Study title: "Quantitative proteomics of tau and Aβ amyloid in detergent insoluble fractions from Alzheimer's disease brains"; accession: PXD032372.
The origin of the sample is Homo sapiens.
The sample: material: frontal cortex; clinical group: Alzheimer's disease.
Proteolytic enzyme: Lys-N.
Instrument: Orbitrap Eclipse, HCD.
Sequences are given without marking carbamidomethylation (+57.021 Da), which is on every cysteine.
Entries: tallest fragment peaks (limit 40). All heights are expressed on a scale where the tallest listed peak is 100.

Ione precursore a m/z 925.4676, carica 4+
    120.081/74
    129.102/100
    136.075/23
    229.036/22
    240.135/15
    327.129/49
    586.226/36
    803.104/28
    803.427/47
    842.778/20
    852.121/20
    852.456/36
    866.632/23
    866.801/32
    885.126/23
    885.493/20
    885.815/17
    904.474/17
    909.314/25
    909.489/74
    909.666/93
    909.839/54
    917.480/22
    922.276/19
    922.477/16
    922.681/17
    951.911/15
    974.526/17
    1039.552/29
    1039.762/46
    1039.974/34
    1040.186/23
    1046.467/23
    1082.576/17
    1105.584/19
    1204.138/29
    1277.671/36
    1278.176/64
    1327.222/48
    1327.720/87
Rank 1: KLLYDLADQLHAAVGASRAAVDAGFVPNDMQVGQTG
Assignment confidence: uncertain, 60%
Other contenders: something else, uncertain, 40%
Observed mass: 3697.841 Da
What each peak is:
F immonium 120.081
Y immonium 136.075
int PND 327.129
int PNDMQ 586.226
b24+++ 803.104
b25+++ 852.121
b25+++ isotope 852.456
b26+++ 885.126
b27+++ 917.480
y10 1046.467
b21++ 1082.576
b24++ 1204.138
b25++ 1277.671
b25++ isotope 1278.176
b26++ 1327.222
b26++ isotope 1327.720